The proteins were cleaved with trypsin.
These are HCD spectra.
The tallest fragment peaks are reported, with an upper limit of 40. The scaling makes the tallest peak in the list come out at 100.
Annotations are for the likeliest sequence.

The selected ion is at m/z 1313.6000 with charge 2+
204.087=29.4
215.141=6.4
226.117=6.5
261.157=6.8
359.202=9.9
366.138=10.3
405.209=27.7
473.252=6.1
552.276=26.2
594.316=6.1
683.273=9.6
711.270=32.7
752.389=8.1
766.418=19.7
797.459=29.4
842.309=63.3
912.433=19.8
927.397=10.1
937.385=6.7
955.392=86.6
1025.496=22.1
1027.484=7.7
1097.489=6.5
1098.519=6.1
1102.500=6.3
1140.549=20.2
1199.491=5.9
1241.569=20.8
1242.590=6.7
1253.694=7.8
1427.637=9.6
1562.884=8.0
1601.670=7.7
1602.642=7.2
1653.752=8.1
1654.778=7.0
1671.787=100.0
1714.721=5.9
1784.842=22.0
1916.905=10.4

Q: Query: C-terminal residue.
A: Residue: lysine (K).

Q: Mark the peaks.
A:
mz,ion
261.157,y2
405.209,y4
552.276,y5
683.273,a6
711.270,b6
752.389,y7
842.309,b7
912.433,y8
927.397,a8
937.385,b8-18
955.392,b8
1025.496,y9
1102.500,b18-18^2
1140.549,y10
1241.569,y11
1427.637,y12
1601.670,b13
1653.752,y14-18
1654.778,y14-17
1671.787,y14
1714.721,b14
1784.842,y15

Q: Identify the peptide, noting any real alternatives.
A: SQDDQHMLPFWTDLC[Carbamidomethyl]SIFGSNK (high)

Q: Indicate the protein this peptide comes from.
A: NACHT, LRR and PYD domains-containing protein 2 (NLRP2, Q9NX02), residues 678 to 699.

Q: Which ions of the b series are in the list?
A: b6, b7, b8, b13 and b14.

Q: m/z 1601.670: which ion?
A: The peak at m/z 1601.670 is the ion b13, which here means the first 13 residues (SQDDQHMLPFWTD), charge 1+.

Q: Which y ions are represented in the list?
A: y2, y4, y5, y7, y8, y9, y10, y11, y12, y14 and y15.